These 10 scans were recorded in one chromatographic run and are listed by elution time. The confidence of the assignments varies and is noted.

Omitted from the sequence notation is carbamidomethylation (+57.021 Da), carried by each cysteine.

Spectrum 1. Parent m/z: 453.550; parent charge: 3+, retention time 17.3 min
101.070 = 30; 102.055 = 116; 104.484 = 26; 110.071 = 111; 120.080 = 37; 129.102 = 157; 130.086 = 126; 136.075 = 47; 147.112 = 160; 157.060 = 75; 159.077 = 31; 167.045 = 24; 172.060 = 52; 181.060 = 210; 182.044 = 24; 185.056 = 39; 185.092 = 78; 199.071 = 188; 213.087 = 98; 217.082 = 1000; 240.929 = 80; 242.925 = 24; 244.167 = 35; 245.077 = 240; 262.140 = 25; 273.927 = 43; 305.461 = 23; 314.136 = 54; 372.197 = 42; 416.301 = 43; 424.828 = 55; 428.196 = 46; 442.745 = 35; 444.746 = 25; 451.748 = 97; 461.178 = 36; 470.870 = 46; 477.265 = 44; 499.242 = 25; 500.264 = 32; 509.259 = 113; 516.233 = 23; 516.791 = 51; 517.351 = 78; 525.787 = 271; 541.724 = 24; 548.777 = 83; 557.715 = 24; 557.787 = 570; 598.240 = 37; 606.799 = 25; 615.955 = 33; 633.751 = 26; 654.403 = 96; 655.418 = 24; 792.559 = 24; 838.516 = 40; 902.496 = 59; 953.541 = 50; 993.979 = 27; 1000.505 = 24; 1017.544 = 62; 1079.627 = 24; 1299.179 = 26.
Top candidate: DEPDTM[+15.9949]HTRLK
P(correct): 99%
Elemental formula: C55H91N17O21S
Theoretical neutral mass: 1357.6296 Da
Share of listed intensity explained: 67%
Measured neutral mass: 1357.628 Da
Ions assigned:
- 102.055: immonium E
- 110.071: immonium H
- 129.102: y1-H2O
- 130.086: y1-NH3
- 147.112: y1
- 185.092: PD-CO internal
- 213.087: PD internal
- 217.082: a2
- 245.077: b2
- 314.136: a3
- 372.197: y9+++
- 416.301: y3
- 442.745: y7-H2O++
- 451.748: y7++
- 477.265: y8-CH4SO++
- 500.264: y8-H2O++
- 509.259: y8++
- 517.351: y4
- 525.787: y9-CH4SO++
- 548.777: y9-H2O++
- 557.787: y9++
- 654.403: y5
- 902.496: y7

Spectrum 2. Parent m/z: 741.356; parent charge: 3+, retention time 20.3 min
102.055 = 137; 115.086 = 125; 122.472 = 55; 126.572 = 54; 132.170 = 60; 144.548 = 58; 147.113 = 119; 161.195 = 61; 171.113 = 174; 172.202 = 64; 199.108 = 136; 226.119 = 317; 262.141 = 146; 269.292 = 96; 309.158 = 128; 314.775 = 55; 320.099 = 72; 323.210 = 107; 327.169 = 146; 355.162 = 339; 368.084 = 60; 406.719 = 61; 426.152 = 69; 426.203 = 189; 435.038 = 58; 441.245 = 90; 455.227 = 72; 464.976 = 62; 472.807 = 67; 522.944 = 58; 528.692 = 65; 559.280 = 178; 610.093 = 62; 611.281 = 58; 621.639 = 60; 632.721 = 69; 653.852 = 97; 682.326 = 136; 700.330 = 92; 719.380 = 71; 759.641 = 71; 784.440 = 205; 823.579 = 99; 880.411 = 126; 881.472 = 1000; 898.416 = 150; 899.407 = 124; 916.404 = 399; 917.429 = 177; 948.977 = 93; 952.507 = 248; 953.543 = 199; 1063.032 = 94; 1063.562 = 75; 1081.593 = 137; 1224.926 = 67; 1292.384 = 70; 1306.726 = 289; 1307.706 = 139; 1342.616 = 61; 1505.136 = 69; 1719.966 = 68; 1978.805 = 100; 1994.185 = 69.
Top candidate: PTQGASSASEPQEAPPKPAEDK
P(correct): 90%
Elemental formula: C93H148N26O37
Theoretical neutral mass: 2221.0499 Da
Share of listed intensity explained: 48%
Protein: Putative lipid scramblase CLPTM1 (CLPTM1, O96005)
Location: 645-666
Species: Homo sapiens
Measured neutral mass: 2221.046 Da
Ions assigned:
- 102.055: immonium E
- 147.113: y1
- 171.113: a2
- 199.108: b2
- 262.141: y2
- 309.158: b3-H2O
- 323.210: PPK internal
- 327.169: b3
- 355.162: EPQ internal
- 426.203: PQEA internal
- 441.245: y8++
- 455.227: b5
- 559.280: y5
- 611.281: b7-H2O
- 682.326: b8-H2O
- 700.330: b8
- 881.472: y8
- 916.404: b10
- 952.507: y9
- 1063.562: y10-H2O

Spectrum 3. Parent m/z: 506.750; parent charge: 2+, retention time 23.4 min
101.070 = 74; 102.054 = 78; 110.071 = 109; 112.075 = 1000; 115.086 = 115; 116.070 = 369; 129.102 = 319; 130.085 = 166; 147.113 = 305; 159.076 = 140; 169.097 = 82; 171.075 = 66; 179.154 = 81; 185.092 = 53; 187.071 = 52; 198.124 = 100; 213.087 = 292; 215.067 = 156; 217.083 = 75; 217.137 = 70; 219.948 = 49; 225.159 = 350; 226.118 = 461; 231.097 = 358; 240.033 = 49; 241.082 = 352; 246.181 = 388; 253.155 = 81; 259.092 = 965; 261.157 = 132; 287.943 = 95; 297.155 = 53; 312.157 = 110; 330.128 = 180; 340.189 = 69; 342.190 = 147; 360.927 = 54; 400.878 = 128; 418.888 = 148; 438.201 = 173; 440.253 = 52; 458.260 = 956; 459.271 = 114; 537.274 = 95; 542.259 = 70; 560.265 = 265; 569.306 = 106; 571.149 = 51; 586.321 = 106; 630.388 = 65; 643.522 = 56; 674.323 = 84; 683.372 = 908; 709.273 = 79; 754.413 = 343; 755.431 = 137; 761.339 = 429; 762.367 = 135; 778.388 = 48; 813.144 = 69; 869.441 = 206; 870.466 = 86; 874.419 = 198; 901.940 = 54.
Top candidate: [+42.0106]-TDAPQPDVK
P(correct): 99%
Elemental formula: C43H69N11O17
Theoretical neutral mass: 1011.4873 Da
Share of listed intensity explained: 60%
Protein: Calnexin (CANX, P27824)
Location: 517-525
Species: Homo sapiens
Measured neutral mass: 1011.485 Da
Ions assigned:
- 101.070: immonium Q
- 116.070: a1
- 129.102: y1-H2O
- 130.085: y1-NH3
- 147.113: y1
- 159.076: DA-CO internal
- 169.097: AP internal
- 185.092: PD-CO internal
- 187.071: DA internal
- 198.124: PQ-CO internal
- 213.087: PD internal
- 226.118: PQ internal
- 231.097: a2
- 241.082: b2-H2O
- 246.181: y2
- 259.092: b2
- 297.155: APQ internal
- 312.157: PDV internal
- 330.128: b3
- 342.190: y6++
- 438.201: PQPD internal
- 440.253: y4-H2O
- 458.260: y4
- 586.321: y5
- 683.372: y6
- 754.413: y7
- 869.441: y8

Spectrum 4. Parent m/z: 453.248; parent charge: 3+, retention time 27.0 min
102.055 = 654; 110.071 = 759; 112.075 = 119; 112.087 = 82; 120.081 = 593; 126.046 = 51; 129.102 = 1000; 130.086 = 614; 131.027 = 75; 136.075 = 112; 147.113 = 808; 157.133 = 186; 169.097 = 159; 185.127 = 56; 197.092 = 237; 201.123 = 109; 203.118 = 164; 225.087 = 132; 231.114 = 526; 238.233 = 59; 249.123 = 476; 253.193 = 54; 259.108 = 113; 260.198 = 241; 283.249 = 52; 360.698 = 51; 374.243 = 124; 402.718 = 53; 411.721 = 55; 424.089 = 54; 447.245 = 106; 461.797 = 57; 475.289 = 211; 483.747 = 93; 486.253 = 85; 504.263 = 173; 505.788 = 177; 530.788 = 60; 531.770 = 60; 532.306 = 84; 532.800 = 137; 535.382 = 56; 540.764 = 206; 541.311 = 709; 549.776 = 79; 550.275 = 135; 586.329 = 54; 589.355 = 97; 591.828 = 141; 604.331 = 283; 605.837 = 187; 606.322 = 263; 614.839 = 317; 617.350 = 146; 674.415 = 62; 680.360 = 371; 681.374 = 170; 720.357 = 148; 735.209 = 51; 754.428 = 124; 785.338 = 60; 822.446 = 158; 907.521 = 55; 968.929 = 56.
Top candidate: [+42.0106]-SFARIHETNLK
P(correct): 99%
Elemental formula: C60H96N18O18
Theoretical neutral mass: 1356.7150 Da
Share of listed intensity explained: 68%
Protein: Aconitate hydratase, mitochondrial (ACO2, Q99798)
Location: 690-700
Species: Homo sapiens
Measured neutral mass: 1356.722 Da
Ions assigned:
- 102.055: a1
- 110.071: immonium H
- 112.087: immonium R-NH3
- 120.081: immonium F
- 129.102: y1-H2O
- 130.086: y1-NH3
- 147.113: y1
- 249.123: a2
- 259.108: b2-H2O
- 260.198: y2
- 374.243: y3
- 447.245: p-H2O+++
- 475.289: y4
- 483.747: b8-H2O++
- 486.253: b4-H2O
- 504.263: b4
- 505.788: y8++
- 532.306: y9-H2O++
- 532.800: y9-NH3++
- 540.764: b9-H2O++
- 541.311: y9++
- 549.776: b9++
- 586.329: y5-H2O
- 604.331: y5
- 605.837: y10-H2O++
- 606.322: b10++
- 614.839: y10++
- 617.350: b5

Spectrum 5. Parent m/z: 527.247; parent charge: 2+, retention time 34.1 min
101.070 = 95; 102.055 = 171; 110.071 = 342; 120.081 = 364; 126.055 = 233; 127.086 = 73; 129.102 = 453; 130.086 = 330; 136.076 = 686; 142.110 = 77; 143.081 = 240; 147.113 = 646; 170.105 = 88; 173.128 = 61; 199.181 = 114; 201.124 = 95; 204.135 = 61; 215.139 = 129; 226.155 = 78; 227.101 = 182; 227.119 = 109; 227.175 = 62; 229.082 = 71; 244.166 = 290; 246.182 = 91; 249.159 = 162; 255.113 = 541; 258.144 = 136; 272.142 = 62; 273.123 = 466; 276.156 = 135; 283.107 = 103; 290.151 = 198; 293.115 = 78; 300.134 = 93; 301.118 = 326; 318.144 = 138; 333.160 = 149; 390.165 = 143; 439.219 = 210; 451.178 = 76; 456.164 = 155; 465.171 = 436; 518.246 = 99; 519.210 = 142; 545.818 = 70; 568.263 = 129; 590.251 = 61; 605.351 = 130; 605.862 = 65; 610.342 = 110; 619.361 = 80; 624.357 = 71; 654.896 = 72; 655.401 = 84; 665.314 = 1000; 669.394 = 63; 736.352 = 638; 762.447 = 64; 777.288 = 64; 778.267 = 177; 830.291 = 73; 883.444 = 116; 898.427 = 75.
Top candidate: [+42.0106]-QFAPEYEK
P(correct): 99%
Elemental formula: C49H68N10O16
Theoretical neutral mass: 1052.4815 Da
Share of listed intensity explained: 56%
Protein: Protein disulfide-isomerase A4 (PDIA4, P13667)
Location: 96-103
Species: Homo sapiens
Measured neutral mass: 1052.479 Da
Ions assigned:
- 101.070: immonium Q
- 102.055: immonium E
- 120.081: immonium F
- 129.102: y1-H2O
- 130.086: y1-NH3
- 136.076: immonium Y
- 143.081: a1
- 147.113: y1
- 227.101: PE internal
- 258.144: y2-H2O
- 276.156: y2
- 290.151: a2
- 293.115: EY internal
- 300.134: b2-H2O
- 301.118: b2-NH3
- 318.144: b2
- 333.160: y5++
- 390.165: PEY internal
- 439.219: y3
- 518.246: p-H2O++
- 519.210: PEYE internal
- 568.263: y4
- 665.314: y5
- 736.352: y6

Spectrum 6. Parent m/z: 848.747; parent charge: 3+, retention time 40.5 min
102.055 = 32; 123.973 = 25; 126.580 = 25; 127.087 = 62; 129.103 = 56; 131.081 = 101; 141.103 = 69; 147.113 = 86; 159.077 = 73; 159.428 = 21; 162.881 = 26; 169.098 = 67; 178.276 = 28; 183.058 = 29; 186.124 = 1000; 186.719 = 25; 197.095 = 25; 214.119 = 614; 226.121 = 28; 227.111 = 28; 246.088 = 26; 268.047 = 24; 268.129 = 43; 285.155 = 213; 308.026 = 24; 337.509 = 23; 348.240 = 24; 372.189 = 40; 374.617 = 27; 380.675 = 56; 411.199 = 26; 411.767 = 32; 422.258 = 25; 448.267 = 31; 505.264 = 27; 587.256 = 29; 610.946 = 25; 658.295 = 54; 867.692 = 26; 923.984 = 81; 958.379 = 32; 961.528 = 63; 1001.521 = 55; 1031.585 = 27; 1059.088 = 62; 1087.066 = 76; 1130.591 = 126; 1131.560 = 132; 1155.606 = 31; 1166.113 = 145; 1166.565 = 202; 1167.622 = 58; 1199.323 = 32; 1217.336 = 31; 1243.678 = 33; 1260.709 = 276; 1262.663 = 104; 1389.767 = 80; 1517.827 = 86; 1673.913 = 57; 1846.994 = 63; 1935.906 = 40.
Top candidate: NVASGGGGVGDGVQEPTTGNWRGMLK
P(correct): 60%
Measured neutral mass: 2543.219 Da
Ions assigned:
- 102.055: immonium E
- 129.103: y1-H2O
- 131.081: AS-CO internal
- 147.113: y1
- 159.077: AS internal
- 186.124: a2
- 197.095: b2-NH3
- 214.119: b2
- 268.129: b3-NH3
- 285.155: b3
- 372.189: b4
- 411.199: b5-H2O
- 448.267: y4

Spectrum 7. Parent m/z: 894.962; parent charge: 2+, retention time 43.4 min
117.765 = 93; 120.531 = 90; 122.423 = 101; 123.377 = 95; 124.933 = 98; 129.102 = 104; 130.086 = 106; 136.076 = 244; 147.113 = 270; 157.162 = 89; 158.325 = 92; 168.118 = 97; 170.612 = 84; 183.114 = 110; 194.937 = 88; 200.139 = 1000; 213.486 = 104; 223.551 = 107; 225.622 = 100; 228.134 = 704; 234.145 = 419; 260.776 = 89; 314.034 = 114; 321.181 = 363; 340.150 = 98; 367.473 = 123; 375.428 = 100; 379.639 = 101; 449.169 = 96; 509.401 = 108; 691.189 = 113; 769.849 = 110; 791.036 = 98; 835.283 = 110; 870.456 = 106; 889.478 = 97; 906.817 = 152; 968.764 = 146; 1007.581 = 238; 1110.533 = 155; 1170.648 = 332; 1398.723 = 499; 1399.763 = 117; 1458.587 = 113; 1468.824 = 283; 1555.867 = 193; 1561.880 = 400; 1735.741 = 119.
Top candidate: NLYDLYTRTTNLSSK
P(correct): 90%
Elemental formula: C78H125N21O27
Theoretical neutral mass: 1787.9054 Da
Share of listed intensity explained: 43%
Protein: Exocyst complex component 5 (EXOC5, O00471)
Location: 306-320
Species: Homo sapiens
Measured neutral mass: 1787.909 Da
Ions assigned:
- 129.102: y1-H2O
- 130.086: y1-NH3
- 136.076: immonium Y
- 147.113: y1
- 200.139: a2
- 228.134: b2
- 234.145: y2
- 321.181: y3
- 889.478: y8-NH3
- 1398.723: y12

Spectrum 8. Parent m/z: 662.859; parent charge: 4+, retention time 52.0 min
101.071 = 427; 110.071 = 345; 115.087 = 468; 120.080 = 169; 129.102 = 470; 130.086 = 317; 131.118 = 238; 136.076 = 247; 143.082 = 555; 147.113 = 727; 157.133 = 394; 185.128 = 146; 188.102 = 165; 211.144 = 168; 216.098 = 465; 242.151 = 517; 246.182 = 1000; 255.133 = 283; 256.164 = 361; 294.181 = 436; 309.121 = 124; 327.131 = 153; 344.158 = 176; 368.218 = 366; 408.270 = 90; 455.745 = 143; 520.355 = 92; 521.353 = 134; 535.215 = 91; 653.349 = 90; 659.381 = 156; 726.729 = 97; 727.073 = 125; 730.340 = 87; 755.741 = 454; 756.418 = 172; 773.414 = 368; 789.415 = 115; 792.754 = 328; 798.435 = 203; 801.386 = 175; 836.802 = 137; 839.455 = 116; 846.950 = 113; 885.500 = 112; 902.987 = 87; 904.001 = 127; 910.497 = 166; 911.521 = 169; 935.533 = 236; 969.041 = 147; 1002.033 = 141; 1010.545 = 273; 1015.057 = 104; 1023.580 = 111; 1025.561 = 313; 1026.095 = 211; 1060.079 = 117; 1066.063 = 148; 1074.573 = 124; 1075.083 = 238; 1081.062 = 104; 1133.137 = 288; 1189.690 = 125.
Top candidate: AAIQSQLDGVRTGLSQLHNALNDVK
P(correct): 90%
Elemental formula: C112H190N36O38
Theoretical neutral mass: 2647.4042 Da
Share of listed intensity explained: 44%
Protein: Exocyst complex component 3 (EXOC3, O60645)
Location: 49-73
Species: Homo sapiens
Measured neutral mass: 2647.407 Da
Ions assigned:
- 101.071: immonium Q
- 110.071: immonium H
- 115.087: a2
- 129.102: y1-H2O
- 130.086: y1-NH3
- 143.082: b2
- 147.113: y1
- 246.182: y2
- 256.164: b3
- 344.158: QSQ internal
- 455.745: y8++
- 659.381: y6
- 726.729: y20+++
- 755.741: y21+++
- 773.414: y7
- 798.435: y22+++
- 902.987: y17-NH3++
- 1025.561: y19++
- 1081.062: y20-NH3++

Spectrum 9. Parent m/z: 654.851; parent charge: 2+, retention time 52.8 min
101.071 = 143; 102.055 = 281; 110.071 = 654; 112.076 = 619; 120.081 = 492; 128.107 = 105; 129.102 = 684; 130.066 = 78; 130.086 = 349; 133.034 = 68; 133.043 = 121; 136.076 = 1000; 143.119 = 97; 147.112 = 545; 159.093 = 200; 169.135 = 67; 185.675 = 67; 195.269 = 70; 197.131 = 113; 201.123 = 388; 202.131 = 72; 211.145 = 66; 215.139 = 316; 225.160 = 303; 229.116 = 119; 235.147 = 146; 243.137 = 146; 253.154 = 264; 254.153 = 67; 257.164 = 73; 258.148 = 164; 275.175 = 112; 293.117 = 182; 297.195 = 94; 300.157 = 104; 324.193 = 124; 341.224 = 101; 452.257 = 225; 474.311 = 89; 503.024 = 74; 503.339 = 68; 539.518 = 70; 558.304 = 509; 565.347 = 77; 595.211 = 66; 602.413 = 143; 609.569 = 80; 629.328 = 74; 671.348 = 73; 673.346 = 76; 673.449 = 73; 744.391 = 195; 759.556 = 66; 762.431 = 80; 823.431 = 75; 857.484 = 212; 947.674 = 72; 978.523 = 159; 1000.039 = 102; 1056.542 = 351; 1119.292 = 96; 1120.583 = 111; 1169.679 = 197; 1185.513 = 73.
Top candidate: [+42.0106]-PLAQLADPWQK
P(correct): 99%
Elemental formula: C61H93N15O17
Theoretical neutral mass: 1307.6874 Da
Share of listed intensity explained: 40%
Protein: Ribosomal protein S6 kinase alpha-3 (RPS6KA3, P51812)
Location: 2-12
Species: Homo sapiens
Measured neutral mass: 1307.687 Da
Ions assigned:
- 101.071: immonium Q
- 112.076: a1
- 129.102: y1-H2O
- 130.086: y1-NH3
- 147.112: y1
- 159.093: immonium W
- 225.160: a2
- 235.147: b2-H2O
- 253.154: b2
- 258.148: y2-NH3
- 275.175: y2
- 300.157: LAD internal
- 324.193: b3
- 452.257: b4
- 558.304: y4
- 1056.542: y9

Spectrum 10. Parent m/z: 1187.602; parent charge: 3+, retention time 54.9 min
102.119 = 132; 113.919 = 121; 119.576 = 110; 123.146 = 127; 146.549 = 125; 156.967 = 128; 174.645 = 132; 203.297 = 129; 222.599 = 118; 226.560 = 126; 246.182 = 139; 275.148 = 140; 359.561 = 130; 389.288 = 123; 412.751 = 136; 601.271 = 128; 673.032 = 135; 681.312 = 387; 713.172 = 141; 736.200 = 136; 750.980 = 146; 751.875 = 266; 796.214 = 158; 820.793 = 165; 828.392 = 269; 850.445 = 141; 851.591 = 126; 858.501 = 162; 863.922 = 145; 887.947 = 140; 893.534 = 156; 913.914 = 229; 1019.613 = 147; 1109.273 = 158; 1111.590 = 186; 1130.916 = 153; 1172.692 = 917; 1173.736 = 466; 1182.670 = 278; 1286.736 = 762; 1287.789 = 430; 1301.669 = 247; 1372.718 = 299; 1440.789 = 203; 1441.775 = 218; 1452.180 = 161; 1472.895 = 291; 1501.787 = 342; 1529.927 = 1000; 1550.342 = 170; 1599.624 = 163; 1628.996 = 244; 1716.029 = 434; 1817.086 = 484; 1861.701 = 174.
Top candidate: TEQGGAHFSVSSLAEGSVTSVGSVNPAENFRVLVK
P(correct): 60%
Measured neutral mass: 3559.784 Da
Ions assigned:
- 246.182: y2
- 863.922: b18-H2O++
- 1172.692: y10
- 1286.736: y11

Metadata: The sample was sourced from Homo sapiens. Proteolysis: trypsin. MS2 fragmentation method: HCD.